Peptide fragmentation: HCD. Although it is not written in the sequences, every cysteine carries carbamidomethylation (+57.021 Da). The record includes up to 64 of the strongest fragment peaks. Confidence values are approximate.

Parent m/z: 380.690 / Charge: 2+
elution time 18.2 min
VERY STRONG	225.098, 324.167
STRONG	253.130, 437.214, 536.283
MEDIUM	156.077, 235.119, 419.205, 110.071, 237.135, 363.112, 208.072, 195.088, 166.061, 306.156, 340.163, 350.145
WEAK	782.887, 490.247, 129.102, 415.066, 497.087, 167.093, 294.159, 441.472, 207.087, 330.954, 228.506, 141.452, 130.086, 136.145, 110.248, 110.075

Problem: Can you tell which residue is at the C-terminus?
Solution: H, histidine.

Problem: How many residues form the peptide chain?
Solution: The peptide has 7 residues.

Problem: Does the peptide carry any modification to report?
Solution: No.

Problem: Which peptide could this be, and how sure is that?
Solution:
1. SHVPSPH (high)

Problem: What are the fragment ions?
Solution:
156.077,y1
253.130,y2
340.163,y3
437.214,y4
536.283,y5
225.098,b2
324.167,b3
235.119,y2-H2O
419.205,y4-H2O
207.087,b2-H2O
306.156,b3-H2O
237.135,int HV
110.071,immonium H

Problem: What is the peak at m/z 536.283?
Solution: For m/z 536.283, the assignment is y5: the last 5 residues (VPSPH), charge 1+.

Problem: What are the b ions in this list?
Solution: b2 and b3.

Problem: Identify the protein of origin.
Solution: Adrenocortical dysplasia protein homolog (ACD, Q96AP0), residues 352 to 358.